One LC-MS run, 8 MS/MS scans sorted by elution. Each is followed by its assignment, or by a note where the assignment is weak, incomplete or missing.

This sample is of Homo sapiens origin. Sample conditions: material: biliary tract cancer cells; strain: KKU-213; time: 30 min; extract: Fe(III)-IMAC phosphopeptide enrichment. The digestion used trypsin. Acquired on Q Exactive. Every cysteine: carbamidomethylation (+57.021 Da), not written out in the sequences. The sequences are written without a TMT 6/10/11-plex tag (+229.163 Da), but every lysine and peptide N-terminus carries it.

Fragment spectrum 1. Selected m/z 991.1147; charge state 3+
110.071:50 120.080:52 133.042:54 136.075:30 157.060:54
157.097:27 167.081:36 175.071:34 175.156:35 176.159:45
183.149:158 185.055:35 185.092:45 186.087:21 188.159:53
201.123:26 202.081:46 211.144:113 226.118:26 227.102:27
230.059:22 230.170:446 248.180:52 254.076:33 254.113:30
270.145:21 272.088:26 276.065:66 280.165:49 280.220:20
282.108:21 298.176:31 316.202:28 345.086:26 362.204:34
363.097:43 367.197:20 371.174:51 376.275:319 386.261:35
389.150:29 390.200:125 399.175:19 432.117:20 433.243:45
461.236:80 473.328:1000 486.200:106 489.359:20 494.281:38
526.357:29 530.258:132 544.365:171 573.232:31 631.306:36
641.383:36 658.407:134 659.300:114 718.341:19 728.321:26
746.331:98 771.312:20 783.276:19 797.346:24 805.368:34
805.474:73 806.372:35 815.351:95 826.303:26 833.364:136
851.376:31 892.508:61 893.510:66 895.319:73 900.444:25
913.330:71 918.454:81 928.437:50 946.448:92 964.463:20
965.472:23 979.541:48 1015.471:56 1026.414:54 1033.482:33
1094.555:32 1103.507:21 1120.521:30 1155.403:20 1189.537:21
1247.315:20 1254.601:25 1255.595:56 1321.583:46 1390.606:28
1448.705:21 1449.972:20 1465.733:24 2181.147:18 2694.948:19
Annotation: 473.328 -> y2, 230.170 -> whole tag, 376.275 -> y1, 544.365 -> y3, 183.149 -> internal-PL-CO, 833.364 -> b6-H3PO4, 658.407 -> y4, 530.258 -> b3-H3PO4, 390.200 -> b1, 659.300 -> b4-H3PO4, 211.144 -> internal-PL, 486.200 -> internal-PLCD, 746.331 -> b5-H3PO4, 946.448 -> b7-H3PO4, 461.236 -> b2, 805.474 -> y5, 913.330 -> b6-H2O, 893.510 -> y6 isotope, 276.065 -> internal-CD, 892.508 -> y6, 1255.595 -> y9 isotope, 133.042 -> imm. C(cam), 1026.414 -> b7-H2O, 157.060 -> internal-SS-H2O, 120.080 -> imm. F, 371.174 -> internal-PLC, 280.165 -> internal-SPL-H2O, 979.541 -> y7, 202.081 -> internal-SN, 1321.583 -> b11-H3PO4, 433.243 -> a2, 185.092 -> internal-SP, 363.097 -> internal-CDS, 167.081 -> internal-SP-H2O, 641.383 -> y4-NH3, 362.204 -> a1, 175.071 -> internal-SS, 1033.482 -> b8-H3PO4, 298.176 -> internal-SPL, 573.232 -> internal-PLCDS, 1120.521 -> b9-H3PO4, 526.357 -> y3-H2O, 389.150 -> internal-LCD, 157.097 -> internal-SP-CO, 345.086 -> internal-CDS-H2O, 826.303 -> b5-H2O, 201.123 -> internal-SI, 1254.601 -> y9, 186.087 -> internal-NA
Best candidate: CAS(ph)ESSISSSNSPLCDSSFNAPK as its M+1 isotope
How sure: secure, 98%
Bonds covered: 10 of 22 | Source protein: Bromodomain-containing protein 1 (BRD1, O95696) | Order not fixed by the main ion series: S3-L14, C15-D16

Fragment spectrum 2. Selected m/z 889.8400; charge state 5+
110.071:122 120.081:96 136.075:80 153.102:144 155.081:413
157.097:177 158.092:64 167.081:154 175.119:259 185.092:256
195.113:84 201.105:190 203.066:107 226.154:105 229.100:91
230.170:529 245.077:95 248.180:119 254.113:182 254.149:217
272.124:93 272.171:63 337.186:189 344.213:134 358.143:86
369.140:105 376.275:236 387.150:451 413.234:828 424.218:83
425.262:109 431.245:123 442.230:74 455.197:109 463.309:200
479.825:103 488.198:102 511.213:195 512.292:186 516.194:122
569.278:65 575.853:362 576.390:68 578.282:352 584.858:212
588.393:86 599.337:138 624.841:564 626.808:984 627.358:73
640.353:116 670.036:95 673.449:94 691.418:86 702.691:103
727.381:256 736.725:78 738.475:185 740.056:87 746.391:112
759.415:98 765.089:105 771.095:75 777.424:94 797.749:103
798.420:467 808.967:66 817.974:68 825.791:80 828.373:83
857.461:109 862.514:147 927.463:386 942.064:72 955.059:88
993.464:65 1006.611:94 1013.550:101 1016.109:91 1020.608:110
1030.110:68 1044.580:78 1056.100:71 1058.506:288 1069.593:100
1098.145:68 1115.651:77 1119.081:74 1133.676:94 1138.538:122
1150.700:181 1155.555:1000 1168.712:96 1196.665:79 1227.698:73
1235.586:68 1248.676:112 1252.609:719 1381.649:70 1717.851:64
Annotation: 1155.555 -> y10, 626.808 -> y11++, 413.234 -> b2-H3PO4, 1252.609 -> y11, 624.841 -> b7-H3PO4++, 230.170 -> whole tag, 798.420 -> y7, 387.150 -> internal-PSSD, 155.081 -> internal-PG, 927.463 -> y8, 578.282 -> y10++, 1058.506 -> y9, 175.119 -> y1, 185.092 -> internal-SP, 727.381 -> y6, 254.149 -> internal-PGV, 511.213 -> b2, 201.105 -> internal-PM-CO, 512.292 -> y4, 254.113 -> internal-SPS-H2O, 157.097 -> internal-GV, 167.081 -> internal-SP-H2O, 344.213 -> b1, 1138.538 -> y10-NH3, 516.194 -> internal-PSSDE, 110.071 -> imm. H, 640.353 -> y5, 1248.676 -> b7-H3PO4, 857.461 -> b11-H3PO4++, 425.262 -> y3, 455.197 -> internal-EPPM, 203.066 -> internal-SD, 1069.593 -> b15-H3PO4++, 245.077 -> internal-DE, 272.124 -> internal-SPS, 229.100 -> internal-PM, 358.143 -> internal-PME, 195.113 -> internal-PP, 442.230 -> internal-PGVTS, 1381.649 -> y12, 1235.586 -> y11-NH3, 569.278 -> y10-H2O++, 158.092 -> y1-NH3
Best candidate: NS(ph)PVTKT(ph)PPRDLPTIPGVTSPSSDEPPMEASQSHLR as its M+1 isotope
How sure: uncertain, 50%
Runners-up: NS(ph)PVT(ph)KTPPRDLPTIPGVTSPSSDEPPMEASQSHLR as its M+1 isotope [outside chance, 15%]; NSPVT(ph)KT(ph)PPRDLPTIPGVTSPSSDEPPMEASQSHLR as its M+1 isotope [outside chance, 10%]; something else [outside chance, 25%]

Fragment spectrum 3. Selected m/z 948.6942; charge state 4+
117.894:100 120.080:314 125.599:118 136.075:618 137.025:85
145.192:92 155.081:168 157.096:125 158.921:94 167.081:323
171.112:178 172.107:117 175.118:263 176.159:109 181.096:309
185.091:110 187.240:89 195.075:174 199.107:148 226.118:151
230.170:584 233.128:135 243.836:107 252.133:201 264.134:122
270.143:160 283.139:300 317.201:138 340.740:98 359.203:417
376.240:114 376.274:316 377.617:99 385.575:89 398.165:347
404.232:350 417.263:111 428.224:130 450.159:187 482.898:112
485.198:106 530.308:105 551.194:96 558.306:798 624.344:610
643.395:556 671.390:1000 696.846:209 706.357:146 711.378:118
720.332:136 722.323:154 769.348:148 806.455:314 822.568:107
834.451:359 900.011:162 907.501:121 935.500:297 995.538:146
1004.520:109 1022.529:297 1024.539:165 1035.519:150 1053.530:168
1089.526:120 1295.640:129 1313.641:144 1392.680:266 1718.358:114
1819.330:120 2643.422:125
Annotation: 671.390 -> b5, 558.306 -> b4, 136.075 -> imm. Y, 624.344 -> y6-H3PO4, 230.170 -> whole tag, 643.395 -> a5, 359.203 -> y3, 834.451 -> b6, 404.232 -> b2, 398.165 -> internal-PGQD, 806.455 -> a6, 283.139 -> internal-PGQ, 1022.529 -> b8, 935.500 -> b7, 175.118 -> y1, 252.133 -> internal-PTA-H2O, 1053.530 -> y11-H3PO4, 270.143 -> internal-PTA, 722.323 -> y6, 1313.641 -> y13-H3PO4, 317.201 -> b1, 428.224 -> y4-H3PO4, 907.501 -> a7, 711.378 -> y7-H3PO4, 376.240 -> a2, 1004.520 -> b8-H2O, 485.198 -> internal-PGQDS, 530.308 -> a4
Best candidate: SSPGLYTSPGQDSLQPTAVS(ph)PPYGGDISPVS(ph)PSR as its M+1 isotope
How sure: uncertain, 60%
Runners-up: SSPGLYTSPGQDS(ph)LQPTAVSPPYGGDISPVS(ph)PSR as its M+1 isotope [outside chance, 15%]; SSPGLYTSPGQDSLQPT(ph)AVSPPYGGDISPVS(ph)PSR as its M+1 isotope [outside chance, 5%]; something else [outside chance, 20%]
Source protein: Synaptopodin (SYNPO, Q8N3V7)

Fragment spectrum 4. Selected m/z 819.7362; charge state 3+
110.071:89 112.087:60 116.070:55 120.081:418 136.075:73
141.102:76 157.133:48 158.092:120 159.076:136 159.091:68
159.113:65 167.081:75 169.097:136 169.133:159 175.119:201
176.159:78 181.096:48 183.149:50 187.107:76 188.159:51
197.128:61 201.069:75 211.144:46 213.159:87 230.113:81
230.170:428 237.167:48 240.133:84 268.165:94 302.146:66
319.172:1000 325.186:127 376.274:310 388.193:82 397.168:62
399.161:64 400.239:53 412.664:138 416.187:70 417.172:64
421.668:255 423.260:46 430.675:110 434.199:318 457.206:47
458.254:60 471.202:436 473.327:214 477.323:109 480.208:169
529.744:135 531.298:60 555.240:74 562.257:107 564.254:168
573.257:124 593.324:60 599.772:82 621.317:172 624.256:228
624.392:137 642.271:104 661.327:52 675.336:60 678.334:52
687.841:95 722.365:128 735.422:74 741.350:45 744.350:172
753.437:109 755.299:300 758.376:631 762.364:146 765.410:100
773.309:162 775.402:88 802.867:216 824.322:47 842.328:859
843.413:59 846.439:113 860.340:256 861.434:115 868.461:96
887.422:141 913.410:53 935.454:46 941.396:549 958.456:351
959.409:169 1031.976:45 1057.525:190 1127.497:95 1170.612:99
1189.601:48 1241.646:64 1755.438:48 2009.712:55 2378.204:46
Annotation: 319.172 -> y3, 842.328 -> b6-H2O, 758.376 -> y7, 941.396 -> b7-H2O, 230.170 -> whole tag, 958.456 -> y9, 434.199 -> y4, 755.299 -> b5-H2O, 860.340 -> b6, 624.256 -> b4-H2O, 175.119 -> y1, 1057.525 -> y10, 959.409 -> b7, 480.208 -> b2-H2O, 773.309 -> b5, 169.133 -> internal-PV-CO, 762.364 -> b6-H3PO4, 887.422 -> y8, 169.097 -> internal-SV-H2O, 159.076 -> internal-TG, 325.186 -> internal-PVQ, 158.092 -> y1-NH3, 861.434 -> b7-H3PO4, 562.257 -> y5, 642.271 -> b4, 1170.612 -> y11, 1127.497 -> b9-H2O, 213.159 -> internal-LV, 230.113 -> internal-SAA, 187.107 -> internal-SV, 555.240 -> b3, 416.187 -> y4-H2O, 302.146 -> y3-NH3, 159.113 -> internal-SV-CO, 417.172 -> y4-NH3, 1241.646 -> y12, 397.168 -> b1, 197.128 -> internal-PV, 112.087 -> imm. R-NH3, 675.336 -> b5-H3PO4, 400.239 -> b2-H3PO4, 661.327 -> y6, 1189.601 -> b11-H3PO4, 741.350 -> y7-NH3
Best candidate: S(ph)TGSMSVVSAALVAEPVQN(deam)GSR
How sure: probable, 90%
Bonds covered: 17 of 21 | Source protein: Ras GTPase-activating protein nGAP (RASAL2, Q9UJF2) | Order not fixed by the main ion series: T2-G3, V8-A10, G20-S21

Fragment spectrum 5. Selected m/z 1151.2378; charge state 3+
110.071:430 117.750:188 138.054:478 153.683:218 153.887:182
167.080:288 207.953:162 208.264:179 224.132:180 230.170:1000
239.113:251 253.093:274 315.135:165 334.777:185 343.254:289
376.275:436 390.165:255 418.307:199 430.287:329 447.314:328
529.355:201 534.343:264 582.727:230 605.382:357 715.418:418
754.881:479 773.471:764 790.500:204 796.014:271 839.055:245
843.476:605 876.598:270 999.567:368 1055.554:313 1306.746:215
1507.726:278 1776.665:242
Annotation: 230.170 -> whole tag, 773.471 -> y6, 843.476 -> b6, 376.275 -> y1, 110.071 -> imm. H, 715.418 -> b5, 999.567 -> y8, 605.382 -> y4, 430.287 -> b2, 447.314 -> y2, 1055.554 -> b8, 343.254 -> b1, 253.093 -> internal-HD, 534.343 -> y3, 390.165 -> internal-PYE, 239.113 -> internal-TH, 529.355 -> b3
Best candidate: LSVGEQPDVTHDPYEFLQS(ph)PEPAASAK as its M+1 isotope
How sure: favoured, 75%
Runners-up: LSVGEQPDVT(ph)HDPYEFLQSPEPAASAK as its M+1 isotope [outside chance, 10%]; something else [outside chance, 15%]
Source protein: Bromodomain-containing protein 9 (BRD9, Q9H8M2)

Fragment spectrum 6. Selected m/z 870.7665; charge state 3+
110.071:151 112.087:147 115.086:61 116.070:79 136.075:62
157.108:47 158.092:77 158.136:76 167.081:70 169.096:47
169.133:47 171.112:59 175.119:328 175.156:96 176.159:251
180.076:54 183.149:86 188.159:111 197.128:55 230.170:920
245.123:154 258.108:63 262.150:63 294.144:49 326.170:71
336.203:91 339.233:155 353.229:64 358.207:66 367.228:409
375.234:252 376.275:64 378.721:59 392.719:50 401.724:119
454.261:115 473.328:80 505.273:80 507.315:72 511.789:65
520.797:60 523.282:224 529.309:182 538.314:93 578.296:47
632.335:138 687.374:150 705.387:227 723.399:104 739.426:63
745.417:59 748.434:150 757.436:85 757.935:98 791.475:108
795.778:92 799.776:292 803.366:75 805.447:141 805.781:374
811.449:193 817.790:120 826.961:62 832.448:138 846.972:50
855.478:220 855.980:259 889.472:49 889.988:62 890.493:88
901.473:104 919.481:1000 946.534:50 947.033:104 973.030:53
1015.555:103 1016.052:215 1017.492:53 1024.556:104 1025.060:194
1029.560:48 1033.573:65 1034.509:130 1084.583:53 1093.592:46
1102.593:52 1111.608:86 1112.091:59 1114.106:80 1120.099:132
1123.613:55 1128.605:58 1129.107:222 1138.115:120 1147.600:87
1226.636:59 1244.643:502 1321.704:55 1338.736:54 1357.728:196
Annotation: 230.170 -> whole tag, 367.228 -> b1, 175.119 -> y1, 375.234 -> y3, 523.282 -> b3-H3PO4, 339.233 -> a1, 245.123 -> y2-NH3, 110.071 -> imm. H, 112.087 -> imm. R-NH3, 632.335 -> y6, 832.448 -> y8, 454.261 -> b2, 723.399 -> b5-H3PO4, 901.473 -> y9-H3PO4, 947.033 -> y18-H3PO4++ isotope, 757.935 -> b12-H3PO4++ isotope, 538.314 -> b8-H3PO4++, 890.493 -> y17-H3PO4++ isotope, 757.436 -> b12-H3PO4++, 158.092 -> y1-NH3, 803.366 -> b5-H2O, 326.170 -> internal-PLN(deam), 358.207 -> y3-NH3, 353.229 -> internal-PVR, 258.108 -> internal-GAE, 262.150 -> y2, 889.988 -> y17-H3PO4++, 745.417 -> y7, 1226.636 -> y12-H3PO4, 1017.492 -> b7, 946.534 -> y18-H3PO4++, 578.296 -> b8-H2O++, 157.108 -> y1-H2O
Best candidate: HSS(ph)ISPVRLPLN(deam)S(ph)SLGAELSR
How sure: probable, 90%
Bonds covered: 9 of 20 | Source protein: Cyclin-dependent kinase 12 (CDK12, Q9NYV4) | Order not fixed by the main ion series: S3-V7, R8-S13, G16-E18

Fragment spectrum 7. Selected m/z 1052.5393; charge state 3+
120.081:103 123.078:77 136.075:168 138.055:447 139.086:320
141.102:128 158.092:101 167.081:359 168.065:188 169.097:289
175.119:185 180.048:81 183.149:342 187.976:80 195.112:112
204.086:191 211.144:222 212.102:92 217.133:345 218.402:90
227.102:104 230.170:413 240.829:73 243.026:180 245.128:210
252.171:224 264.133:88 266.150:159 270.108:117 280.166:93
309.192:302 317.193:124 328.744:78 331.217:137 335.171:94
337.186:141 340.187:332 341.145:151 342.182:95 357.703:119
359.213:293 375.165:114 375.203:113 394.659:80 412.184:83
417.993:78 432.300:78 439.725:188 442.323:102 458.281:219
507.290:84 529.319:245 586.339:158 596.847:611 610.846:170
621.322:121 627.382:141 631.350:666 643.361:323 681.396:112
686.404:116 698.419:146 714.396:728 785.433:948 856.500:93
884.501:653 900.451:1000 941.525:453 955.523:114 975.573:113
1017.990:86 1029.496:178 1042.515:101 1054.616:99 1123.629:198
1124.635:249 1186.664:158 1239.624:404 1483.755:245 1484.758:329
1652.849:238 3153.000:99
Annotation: 785.433 -> b5, 714.396 -> b4, 643.361 -> b3, 359.213 -> b1, 175.119 -> y1, 136.075 -> imm. Y, 331.217 -> y2, 357.703 -> b4++, 686.404 -> a4, 158.092 -> y1-NH3, 342.182 -> y5++
Best candidate: EQRAAAPLS(ph)IAAPPLPAY(ph)PPAHSQRR as its M+1 isotope
How sure: uncertain, 40%
Runners-up: EQRAAAPLS(ph)IAAPPLPAYPPAHS(ph)QRR as its M+1 isotope [outside chance, 30%]; EQRAAAPLSIAAPPLPAY(ph)PPAHS(ph)QRR as its M+1 isotope [outside chance, 5%]; something else [outside chance, 25%]

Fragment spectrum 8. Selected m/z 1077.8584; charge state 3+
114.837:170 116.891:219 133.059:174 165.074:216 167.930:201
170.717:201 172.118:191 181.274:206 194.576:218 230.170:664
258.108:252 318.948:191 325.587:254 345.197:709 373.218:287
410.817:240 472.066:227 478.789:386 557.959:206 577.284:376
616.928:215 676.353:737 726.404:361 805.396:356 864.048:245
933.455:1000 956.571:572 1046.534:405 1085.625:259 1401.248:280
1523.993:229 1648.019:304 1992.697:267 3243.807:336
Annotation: 345.197 -> b1, 230.170 -> whole tag, 956.571 -> y6, 478.789 -> y6++, 726.404 -> y11-H3PO4++, 373.218 -> y3
Best candidate: N(deam)MT(ph)VEQLLTGSPTSPT(ph)VEPEKPTR
How sure: uncertain, 55%
Runners-up: something else [uncertain, 45%]